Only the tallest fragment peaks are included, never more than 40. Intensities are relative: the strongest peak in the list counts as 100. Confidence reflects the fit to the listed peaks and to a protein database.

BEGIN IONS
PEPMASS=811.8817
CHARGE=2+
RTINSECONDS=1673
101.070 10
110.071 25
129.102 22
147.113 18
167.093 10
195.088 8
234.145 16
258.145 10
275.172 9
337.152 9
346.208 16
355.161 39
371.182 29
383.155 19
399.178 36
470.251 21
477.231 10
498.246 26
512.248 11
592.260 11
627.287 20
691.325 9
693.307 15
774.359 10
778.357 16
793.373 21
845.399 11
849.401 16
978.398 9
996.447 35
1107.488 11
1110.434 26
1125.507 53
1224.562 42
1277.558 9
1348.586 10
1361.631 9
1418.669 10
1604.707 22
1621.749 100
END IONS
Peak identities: 101.07: immonium Q, 110.07: immonium H, 129.10: y1-18, 147.11: y1, 167.09: GH-28 internal, 195.09: GH internal, 258.15: y2-17, 275.17: y2, 346.21: y3, 371.18: a4, 399.18: b4, 470.25: a5, 498.25: b5, 627.29: b6, 691.33: y6, 774.36: b7, 778.36: y7, 845.40: b8, 849.40: y8, 1107.49: y10-18, 1125.51: y10, 1224.56: y11, 1277.56: b12, 1348.59: b13, 1361.63: y12, 1418.67: y13
Proposed sequence: GFGHVEFASSEEAQK (good, 90%)
Mods: none; Monoisotopic mass: 1621.7372 Da; Error: +7.1 ppm; Intensity explained: 58%; Bond coverage: 11 of 14; Order taken from the database: G1-F2, S10-E12

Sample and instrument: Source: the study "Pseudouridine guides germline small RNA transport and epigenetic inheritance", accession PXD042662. This one is from Arabidopsis thaliana. The study asks whether pseudouridine marks inherited germline small RNAs in Arabidopsis and mouse. This proteomics part immunoprecipitates GFP-tagged NHP2, a cofactor of the pseudouridine synthase DKC1, from Arabidopsis plants and compares it with control immunoprecipitations from wild-type Col-0 plants to find interacting proteins such as Argonautes. Conditions of this sample: extract: anti-GFP immunoprecipitation. The proteins had been digested by trypsin. Instrument | Orbitrap Exploris 480.